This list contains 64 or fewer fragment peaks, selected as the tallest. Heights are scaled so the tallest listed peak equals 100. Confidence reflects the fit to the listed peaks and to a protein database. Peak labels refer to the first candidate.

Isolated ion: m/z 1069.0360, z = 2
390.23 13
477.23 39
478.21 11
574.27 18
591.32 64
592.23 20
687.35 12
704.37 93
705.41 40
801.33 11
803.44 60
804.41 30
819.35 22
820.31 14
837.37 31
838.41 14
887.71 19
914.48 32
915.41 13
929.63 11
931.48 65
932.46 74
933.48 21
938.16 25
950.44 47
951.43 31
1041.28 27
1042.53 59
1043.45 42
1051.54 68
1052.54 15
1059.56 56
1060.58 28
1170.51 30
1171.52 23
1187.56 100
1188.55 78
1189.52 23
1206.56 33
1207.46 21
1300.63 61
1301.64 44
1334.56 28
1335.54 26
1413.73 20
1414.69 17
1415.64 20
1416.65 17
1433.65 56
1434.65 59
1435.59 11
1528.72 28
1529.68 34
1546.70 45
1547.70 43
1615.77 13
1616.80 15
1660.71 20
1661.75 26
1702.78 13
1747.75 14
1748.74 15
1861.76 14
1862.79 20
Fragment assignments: 390.23 (y3), 477.23 (y4), 591.32 (y5), 704.37 (y6), 803.44 (y7), 931.48 (y8), 1059.56 (y9), 1187.56 (y10), 1300.63 (y11), 1413.73 (y12), 1615.77 (y14), 1702.78 (y15), 887.71 (y16^2), 938.16 (y17^2), 837.37 (b8), 950.44 (b9), 1206.56 (b11), 1334.56 (b12), 1433.65 (b13), 1546.70 (b14), 1660.71 (b15), 1747.75 (b16), 574.27 (y5-NH3), 687.35 (y6-NH3), 914.48 (y8-NH3), 1042.53 (y9-NH3), 1170.51 (y10-NH3), 819.35 (b8-H2O), 932.46 (b9-H2O), 1415.64 (b13-H2O), 1528.72 (y13 or b14-H2O), 478.21 (y4+i), 592.23 (y5+i), 705.41 (y6+i), 804.41 (y7+i), 820.31 (b8-H2O+i), 838.41 (b8+i), 915.41 (y8-NH3+i), 933.48 (b9-H2O+i), 951.43 (b9+i), 1043.45 (y9-NH3+i), 1060.58 (y9+i), 1171.52 (y10-NH3+i), 1188.55 (y10+i), 1207.46 (b11+i), 1301.64 (y11+i), 1335.54 (b12+i), 1414.69 (y12+i), 1434.65 (b13+i), 1547.70 (b14+i), 1616.80 (y14+i), 1661.75 (b15+i), 1748.74 (b16+i)
Assignment: DFTASSDLLQQQVLNSGWK (confidence 99%)
Modifications: none; Chemical formula: C94H145N25O32; Theoretical neutral mass: 2136.0487 Da; Bonds covered: 14 of 18

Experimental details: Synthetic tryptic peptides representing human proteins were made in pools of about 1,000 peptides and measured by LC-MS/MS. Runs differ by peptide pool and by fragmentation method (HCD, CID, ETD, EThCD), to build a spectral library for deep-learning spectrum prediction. Sample details: run type: standard; material: synthetic tryptic peptide pool. The fragmentation method was CID, and the measurements were made on Orbitrap Fusion ETD. Expect fragment mass errors of up to 0.5 m/z. Sample: chemically synthesised peptides.